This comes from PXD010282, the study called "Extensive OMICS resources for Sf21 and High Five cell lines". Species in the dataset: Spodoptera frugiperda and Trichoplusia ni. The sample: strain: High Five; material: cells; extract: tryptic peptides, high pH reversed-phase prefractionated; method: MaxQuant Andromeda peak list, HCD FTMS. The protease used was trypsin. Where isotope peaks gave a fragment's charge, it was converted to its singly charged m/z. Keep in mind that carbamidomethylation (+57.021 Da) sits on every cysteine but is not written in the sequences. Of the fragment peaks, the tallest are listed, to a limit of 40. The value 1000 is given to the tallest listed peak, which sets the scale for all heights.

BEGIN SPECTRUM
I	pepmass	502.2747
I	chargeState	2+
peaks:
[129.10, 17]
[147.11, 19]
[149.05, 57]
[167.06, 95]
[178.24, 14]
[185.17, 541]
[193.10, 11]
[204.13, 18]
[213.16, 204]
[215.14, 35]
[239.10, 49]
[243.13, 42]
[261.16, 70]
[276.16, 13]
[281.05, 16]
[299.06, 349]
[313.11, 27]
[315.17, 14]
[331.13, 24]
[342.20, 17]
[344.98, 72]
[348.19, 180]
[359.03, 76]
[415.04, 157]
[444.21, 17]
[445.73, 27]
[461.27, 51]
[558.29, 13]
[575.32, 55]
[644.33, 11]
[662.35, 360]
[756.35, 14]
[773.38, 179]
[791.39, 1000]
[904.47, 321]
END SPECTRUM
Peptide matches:
* VLESNLSGGK [99%]
Chemical formula: C42H74N12O16 | Share of listed intensity explained: 77% | Cleavages seen: 9 of 9 | Protein: Farnesyl pyrophosphate synthase (LOC113504364, A0A7E5WP20) | Order not shown by the fragments: none
Explained peaks:
y8+	791.39
a2+	185.17
y7+	662.35
y9+	904.47
b2+	213.16
y4+	348.19
y8-H2O+	773.38
y3+	261.16
y6+	575.32
y5+	461.27
int. LE	243.13
int. LE-CO	215.14
int. ESN-H2O	313.11
int. ESN	331.13
y1+	147.11
y2+	204.13
b3+	342.20
y1-H2O+	129.10
int. SNL	315.17
y6-NH3+	558.29
y7-H2O+	644.33